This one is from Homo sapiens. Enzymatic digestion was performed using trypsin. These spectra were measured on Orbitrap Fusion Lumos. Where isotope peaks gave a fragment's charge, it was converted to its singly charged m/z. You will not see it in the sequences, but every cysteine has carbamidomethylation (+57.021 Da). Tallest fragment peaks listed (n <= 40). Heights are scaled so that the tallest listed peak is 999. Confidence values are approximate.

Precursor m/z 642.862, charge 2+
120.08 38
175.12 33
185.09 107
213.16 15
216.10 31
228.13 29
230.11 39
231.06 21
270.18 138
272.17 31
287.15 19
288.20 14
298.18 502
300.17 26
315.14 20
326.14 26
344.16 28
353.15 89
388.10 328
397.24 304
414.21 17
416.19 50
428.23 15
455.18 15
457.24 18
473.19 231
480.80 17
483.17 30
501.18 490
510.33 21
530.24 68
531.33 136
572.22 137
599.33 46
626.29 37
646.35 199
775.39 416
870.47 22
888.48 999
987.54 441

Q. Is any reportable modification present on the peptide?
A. Yes. What should be reported: acetylation on the N-terminus.

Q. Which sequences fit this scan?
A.
#1 (+42.01)-AALVLEDGSVLR 0.99

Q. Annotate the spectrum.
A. y1 = 175.12, b2 = 185.09, internal LV = 213.16, a3 = 270.18, y2 = 288.20, b3 = 298.18, b4 = 397.24, b5 = 510.33, y5 = 531.33, y6 = 646.35, y7 = 775.39, y8-H2O = 870.47, y8 = 888.48, y9 = 987.54

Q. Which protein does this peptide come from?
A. Multifunctional protein CAD (CAD, P27708), residues 2 to 13.

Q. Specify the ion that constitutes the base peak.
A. Ion: y8. m/z: 888.48. Corresponds to the last 8 residues (LEDGSVLR), charge 1+.

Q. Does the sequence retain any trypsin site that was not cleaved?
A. Missed sites: 0.